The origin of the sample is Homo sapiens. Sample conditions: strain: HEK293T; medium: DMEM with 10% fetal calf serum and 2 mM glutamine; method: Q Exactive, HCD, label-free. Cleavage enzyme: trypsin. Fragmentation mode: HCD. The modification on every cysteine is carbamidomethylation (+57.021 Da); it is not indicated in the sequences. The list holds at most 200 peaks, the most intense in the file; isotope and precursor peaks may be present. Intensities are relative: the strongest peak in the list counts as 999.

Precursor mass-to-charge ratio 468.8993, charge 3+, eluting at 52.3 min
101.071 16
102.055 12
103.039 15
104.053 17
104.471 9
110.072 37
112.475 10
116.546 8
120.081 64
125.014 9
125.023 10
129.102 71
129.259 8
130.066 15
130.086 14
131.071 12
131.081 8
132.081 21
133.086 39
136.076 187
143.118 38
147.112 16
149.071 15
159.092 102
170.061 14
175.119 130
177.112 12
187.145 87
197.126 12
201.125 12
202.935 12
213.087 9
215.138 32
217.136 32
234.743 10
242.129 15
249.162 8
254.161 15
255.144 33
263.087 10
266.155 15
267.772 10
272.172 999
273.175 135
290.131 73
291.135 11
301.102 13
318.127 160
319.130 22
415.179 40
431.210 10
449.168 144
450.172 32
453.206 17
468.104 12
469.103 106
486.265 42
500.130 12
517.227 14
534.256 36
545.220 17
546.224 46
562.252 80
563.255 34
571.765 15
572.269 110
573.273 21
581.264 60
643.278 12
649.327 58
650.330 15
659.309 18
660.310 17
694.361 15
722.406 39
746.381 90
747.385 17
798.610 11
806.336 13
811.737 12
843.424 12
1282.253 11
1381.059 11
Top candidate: WMMIPPYVDPR [99%]
Formula: C66H97N15O15S2
Theoretical neutral mass: 1403.6730 Da
Precursor error: +2.2 ppm
Taxon: Homo sapiens
Measured neutral mass: 1403.676 Da
Stretches of unproven order: W1-M2, V8-D9
Matched peaks:
imm(M) 104.053
imm(Y) 136.076
imm(W) 159.092
y1 175.119
internal DP 213.087
y2-H2O 254.161
y2-NH3 255.144
internal MM 263.087
y2 272.172
y2 iso1 273.175
a2 290.131
a2 iso1 291.135
b2 318.127
b2 iso1 319.130
b3 449.168
b3 iso1 450.172
y4 486.265
a4 534.256
b4 562.252
b4 iso1 563.255
internal PPYVD 572.269
internal PPYVD iso1 573.273
y5 649.327
y5 iso1 650.330
b5 659.309
y6 746.381
y6 iso1 747.385